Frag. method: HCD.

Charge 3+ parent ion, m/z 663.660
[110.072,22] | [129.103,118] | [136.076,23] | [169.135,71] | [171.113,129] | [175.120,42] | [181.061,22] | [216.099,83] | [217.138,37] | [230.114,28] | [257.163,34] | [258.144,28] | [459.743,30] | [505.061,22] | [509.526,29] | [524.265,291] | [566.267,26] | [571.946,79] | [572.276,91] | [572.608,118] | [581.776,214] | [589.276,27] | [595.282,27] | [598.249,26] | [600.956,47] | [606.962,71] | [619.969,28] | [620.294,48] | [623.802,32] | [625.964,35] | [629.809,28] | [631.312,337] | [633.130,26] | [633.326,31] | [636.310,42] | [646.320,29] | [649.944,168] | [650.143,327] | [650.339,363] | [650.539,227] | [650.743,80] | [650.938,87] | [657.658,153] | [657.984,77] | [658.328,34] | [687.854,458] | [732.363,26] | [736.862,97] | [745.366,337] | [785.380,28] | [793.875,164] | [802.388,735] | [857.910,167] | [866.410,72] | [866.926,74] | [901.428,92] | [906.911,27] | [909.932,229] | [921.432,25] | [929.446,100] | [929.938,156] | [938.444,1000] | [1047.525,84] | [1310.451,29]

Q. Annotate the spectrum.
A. y1 (175.120), y7 2+ (459.743), y8 (1047.525), y8 2+ (524.265), y9 2+ (581.776), y10 2+ (631.312), y11 2+ (687.854), y12 2+ (745.366), y13 2+ (802.388), y14 2+ (866.410), y15 2+ (909.932), y15 3+ (606.962), y16 2+ (938.444), y16 3+ (625.964), b2 (171.113), b3 (258.144), y13-NH3 2+ (793.875), y14-NH3 2+ (857.910), y15-NH3 2+ (901.428), y16-H2O 2+ (929.446), y16-NH3 2+ (929.938), b6-NH3 (598.249), parent-H2O 3+ (657.658), parent-NH3 3+ (657.984), int(SQ) (216.099)

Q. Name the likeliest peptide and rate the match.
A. IGSQNDLVDEEKERSNR (high, 99%)